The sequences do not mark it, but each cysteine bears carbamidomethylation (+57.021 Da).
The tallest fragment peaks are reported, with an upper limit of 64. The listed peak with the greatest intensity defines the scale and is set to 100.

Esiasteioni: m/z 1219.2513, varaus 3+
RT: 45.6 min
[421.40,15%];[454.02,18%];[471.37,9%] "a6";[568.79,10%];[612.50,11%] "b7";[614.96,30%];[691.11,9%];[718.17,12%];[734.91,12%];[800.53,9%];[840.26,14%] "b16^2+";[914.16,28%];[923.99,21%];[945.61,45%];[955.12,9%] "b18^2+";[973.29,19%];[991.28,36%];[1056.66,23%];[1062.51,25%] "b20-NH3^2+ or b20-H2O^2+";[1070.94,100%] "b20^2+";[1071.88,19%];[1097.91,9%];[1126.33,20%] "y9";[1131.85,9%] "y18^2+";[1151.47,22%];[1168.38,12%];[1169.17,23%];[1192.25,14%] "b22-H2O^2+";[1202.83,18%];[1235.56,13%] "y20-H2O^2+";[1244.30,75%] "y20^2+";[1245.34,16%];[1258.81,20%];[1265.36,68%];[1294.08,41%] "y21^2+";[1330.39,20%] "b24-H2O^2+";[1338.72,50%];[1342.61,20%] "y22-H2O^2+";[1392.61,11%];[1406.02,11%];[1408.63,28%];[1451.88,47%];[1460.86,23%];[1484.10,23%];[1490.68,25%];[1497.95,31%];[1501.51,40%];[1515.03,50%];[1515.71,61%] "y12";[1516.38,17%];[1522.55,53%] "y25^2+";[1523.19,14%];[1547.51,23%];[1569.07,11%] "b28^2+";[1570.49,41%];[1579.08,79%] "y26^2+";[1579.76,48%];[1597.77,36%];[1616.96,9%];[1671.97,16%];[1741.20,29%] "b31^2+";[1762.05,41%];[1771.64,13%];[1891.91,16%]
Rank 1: AGSGLLLNLDDVPQRETEMTPYEM(ox)MLSESQER
Assignment confidence: 0.65
Competing matches: AGSGLLLNLDDVPQRETEMTPYEMM(ox)LSESQER - 0.25
From protein: Phosphoribosylformylglycinamidine synthase subunit PurL (purL, A0A2T5IIH5)
Observed mass: 3654.732 Da

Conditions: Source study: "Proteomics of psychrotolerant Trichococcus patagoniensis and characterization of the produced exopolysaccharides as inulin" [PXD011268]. The sample material stems from Trichococcus patagoniensis. Sample details: strain: DSM 18806T; material: cells; treatment: growth at 30 °C; extract: French press lysate, in-gel tryptic digest; fraction: gel slice a. Protease: trypsin. Fragmentation: CID; instrument: LTQ Orbitrap. Expect fragment mass errors of up to 0.5 m/z.